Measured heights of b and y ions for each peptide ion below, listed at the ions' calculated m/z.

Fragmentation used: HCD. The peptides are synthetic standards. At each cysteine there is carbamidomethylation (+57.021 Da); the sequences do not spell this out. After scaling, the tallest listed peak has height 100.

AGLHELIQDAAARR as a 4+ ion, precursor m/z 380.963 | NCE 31
129.066 6 b(2)
175.119 25 y(1)
237.151 7 y(4)++
242.150 2 b(3)
272.669 100 y(5)++
330.183 37 y(6)++
379.209 9 b(4)
394.212 78 y(7)++
402.257 5 y(3)
427.234 71 y(11)+++
450.754 30 y(8)++
464.928 2 y(12)+++
473.294 5 y(4)
483.936 12 y(13)+++
507.296 35 y(9)++
508.251 29 b(5)
544.331 10 y(5)
571.817 70 y(10)++
621.336 40 b(6)
640.347 19 y(11)++
659.358 5 y(6)
734.420 4 b(7)
787.417 2 y(7)

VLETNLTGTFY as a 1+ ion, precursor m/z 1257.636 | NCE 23
557.293 17 b(5)
588.266 26 y(5)
670.377 100 b(6)
701.350 22 y(6)
771.425 66 b(7)
815.393 15 y(7)
828.446 35 b(8)
916.441 21 y(8)
929.494 99 b(9)
1045.484 19 y(9)
1076.562 88 b(10)

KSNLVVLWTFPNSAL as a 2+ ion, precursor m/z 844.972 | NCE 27
203.139 4 y(2)
290.171 3 y(3)
330.177 1 b(3)
404.214 2 y(4)
443.261 5 b(4)
501.267 100 y(5)
521.308 1 b(9)++
542.330 21 b(5)
641.398 29 b(6)
648.335 21 y(6)
743.906 5 b(13)++
749.383 7 y(7)
754.482 27 b(7)
779.425 1 b(14)++
935.462 10 y(8)
940.561 19 b(8)
1041.609 13 b(9)
1048.546 5 y(9)
1147.615 1 y(10)
1188.678 33 b(10)
1399.773 2 b(12)

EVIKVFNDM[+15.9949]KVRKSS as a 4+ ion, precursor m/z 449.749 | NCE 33
106.050 8 y(1)
193.082 8 y(2)
229.118 5 b(2)
284.497 9 y(7)+++
288.677 5 y(5)++
321.177 9 y(3)
322.839 3 y(8)+++
352.724 12 y(6)++
409.877 5 y(10)+++
426.242 53 y(7)++
442.899 2 y(11)+++
477.278 25 y(4)
483.755 42 y(8)++
485.598 61 y(12)+++
523.292 25 y(13)+++
540.777 76 y(9)++
556.315 2 y(14)+++
564.315 10 b(14)+++
576.346 33 y(5)
614.311 75 y(10)++
663.845 100 y(11)++
704.441 16 y(6)
727.893 28 y(12)++
851.477 6 y(7)
966.504 3 y(8)
1080.547 4 y(9)